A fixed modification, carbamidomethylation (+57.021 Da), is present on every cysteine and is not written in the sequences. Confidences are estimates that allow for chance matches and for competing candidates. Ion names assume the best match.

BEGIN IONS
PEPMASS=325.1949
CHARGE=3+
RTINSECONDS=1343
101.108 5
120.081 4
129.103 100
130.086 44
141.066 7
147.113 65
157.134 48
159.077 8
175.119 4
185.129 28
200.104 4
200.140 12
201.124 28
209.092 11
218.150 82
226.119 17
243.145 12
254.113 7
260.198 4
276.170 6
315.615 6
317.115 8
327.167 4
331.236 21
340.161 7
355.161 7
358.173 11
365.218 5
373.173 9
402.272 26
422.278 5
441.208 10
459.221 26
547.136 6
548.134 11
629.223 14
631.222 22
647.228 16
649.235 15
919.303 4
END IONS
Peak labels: 147.113 = y1 | 218.150 = y2 | 331.236 = y3 | 402.272 = y4 | 243.145 = b2 | 358.173 = b3 | 459.221 = b4 | 129.103 = y1-H2O | 130.086 = y1-NH3 | 200.140 = y2-H2O | 201.124 = y2-NH3 | 226.119 = b2-NH3 | 340.161 = b3-H2O | 441.208 = b4-H2O | 157.134 = int. LA-CO | 185.129 = int. LA | 101.108 = K immonium
Hits:
1. NKDTLAIAK: 99%
Modified residues: none
Molecular formula: C42H76N12O14
Error: +2.5 ppm
Bonds covered: 7 of 8
Residues the ladder does not order: N1-K2

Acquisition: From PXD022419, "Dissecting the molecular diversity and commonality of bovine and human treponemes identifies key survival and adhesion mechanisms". Recorded for this sample: material: cell pellet. Digestion of the proteins employed trypsin. The instrument in this experiment was Q Exactive.